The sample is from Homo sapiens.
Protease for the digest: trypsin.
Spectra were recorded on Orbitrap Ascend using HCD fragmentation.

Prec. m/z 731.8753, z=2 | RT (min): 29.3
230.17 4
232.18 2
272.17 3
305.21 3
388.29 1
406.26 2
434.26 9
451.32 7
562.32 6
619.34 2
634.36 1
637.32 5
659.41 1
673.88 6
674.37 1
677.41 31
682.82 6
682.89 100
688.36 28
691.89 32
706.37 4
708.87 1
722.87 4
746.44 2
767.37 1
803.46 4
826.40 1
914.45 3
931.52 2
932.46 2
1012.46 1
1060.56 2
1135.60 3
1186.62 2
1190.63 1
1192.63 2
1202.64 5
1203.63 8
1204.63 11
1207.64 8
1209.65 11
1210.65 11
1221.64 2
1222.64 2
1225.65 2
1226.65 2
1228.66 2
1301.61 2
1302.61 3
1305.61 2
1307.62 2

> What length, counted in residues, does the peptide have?
7 amino acid residues.

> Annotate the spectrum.
305.21 intact tag, 406.26 a1, 434.26 b1, 451.32 y1, 562.32 b2, 619.34 b3, 659.41 y3-H2O, 677.41 y3, 682.89 prec-H3PO4(2+), 688.36 b4-H3PO4, 722.87 prec-H2O(2+), 746.44 y4-H3PO4, 803.46 y5-H3PO4, 826.40 y4-H2O, 914.45 b6-H3PO4, 931.52 y6-H3PO4, 1012.46 y6-NH3

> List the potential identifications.
- [TMTpro]-EQGS[Phospho]PEK[TMTpro], confident

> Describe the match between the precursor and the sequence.
Theoretical m/z 731.8754; mass error -0.1 ppm.

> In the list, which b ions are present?
b1, b2 and b3.

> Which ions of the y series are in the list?
y1 and y3.